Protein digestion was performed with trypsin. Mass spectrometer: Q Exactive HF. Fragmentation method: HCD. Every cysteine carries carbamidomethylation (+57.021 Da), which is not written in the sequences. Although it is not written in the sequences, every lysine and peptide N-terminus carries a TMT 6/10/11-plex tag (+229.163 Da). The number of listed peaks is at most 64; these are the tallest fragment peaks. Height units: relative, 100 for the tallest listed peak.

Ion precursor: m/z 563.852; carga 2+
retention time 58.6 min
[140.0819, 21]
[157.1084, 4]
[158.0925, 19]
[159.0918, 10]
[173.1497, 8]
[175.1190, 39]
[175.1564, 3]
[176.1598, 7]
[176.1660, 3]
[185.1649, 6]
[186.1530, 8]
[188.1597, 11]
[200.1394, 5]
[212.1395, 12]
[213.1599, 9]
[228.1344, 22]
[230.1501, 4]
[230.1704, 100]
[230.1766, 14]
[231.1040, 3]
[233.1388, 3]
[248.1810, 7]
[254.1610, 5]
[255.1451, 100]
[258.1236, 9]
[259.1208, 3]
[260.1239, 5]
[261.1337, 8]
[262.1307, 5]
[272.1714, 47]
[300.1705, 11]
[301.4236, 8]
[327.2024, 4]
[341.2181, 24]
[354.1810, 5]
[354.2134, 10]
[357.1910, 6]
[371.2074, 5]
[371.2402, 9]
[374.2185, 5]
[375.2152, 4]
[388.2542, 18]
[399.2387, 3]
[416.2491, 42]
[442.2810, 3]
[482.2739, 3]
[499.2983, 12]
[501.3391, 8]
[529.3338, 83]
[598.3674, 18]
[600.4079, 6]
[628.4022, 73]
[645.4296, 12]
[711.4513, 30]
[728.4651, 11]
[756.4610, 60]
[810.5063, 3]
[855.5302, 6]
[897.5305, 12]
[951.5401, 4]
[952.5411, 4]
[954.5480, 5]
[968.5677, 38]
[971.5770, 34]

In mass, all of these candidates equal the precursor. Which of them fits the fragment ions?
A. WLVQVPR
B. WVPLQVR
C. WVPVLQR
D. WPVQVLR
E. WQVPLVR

Select A (WLVQVPR). b and y ion matches: 11 for A, 3 for B, 3 for C, 3 for D and 3 for E.

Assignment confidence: 0.99
Ion assignments:
255.15  y(2)-NH3
230.17  tag ion
529.33  b(2)
628.40  b(3)
756.46  b(4)
272.17  y(2)
416.25  b(1)
175.12  y(1)
711.45  y(6)
341.22  internal-LVQ
228.13  internal-VQ
158.09  y(1)-NH3
388.25  a(1)
598.37  y(5)
499.30  y(4)
728.47  a(4)
354.21  y(3)-NH3
159.09  immonium W
213.16  internal-LV
371.24  y(3)
501.34  a(2)
600.41  a(3)
185.16  internal-LV-CO
855.53  b(5)
200.14  internal-VQ-CO
254.16  y(2)-H2O
157.11  y(1)-H2O
327.20  internal-VQV
482.27  y(4)-NH3